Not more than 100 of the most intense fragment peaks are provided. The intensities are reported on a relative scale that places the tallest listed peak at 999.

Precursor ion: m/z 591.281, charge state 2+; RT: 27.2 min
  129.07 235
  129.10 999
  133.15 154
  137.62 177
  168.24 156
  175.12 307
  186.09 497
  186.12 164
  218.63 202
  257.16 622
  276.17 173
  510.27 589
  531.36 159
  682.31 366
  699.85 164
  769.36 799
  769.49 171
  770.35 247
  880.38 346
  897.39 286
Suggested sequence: AGGVQSGDSFTR
Assignment confidence: almost certain
Not ruled out: none
Modified residues: none
Elemental formula: C48H76N16O19
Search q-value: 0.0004
Annotation:
769.36  y7
510.27  y4
186.09  b3
682.31  y6
880.38  y8-NH3
175.12  y1
129.07  b2
276.17  y2

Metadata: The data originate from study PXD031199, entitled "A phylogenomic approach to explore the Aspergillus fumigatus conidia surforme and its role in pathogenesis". Recorded for this sample: material: conidial surface peptides (trypsin shaving); medium: potato dextrose agar. Protein digestion was performed with trypsin. Which instrument? Q Exactive HF.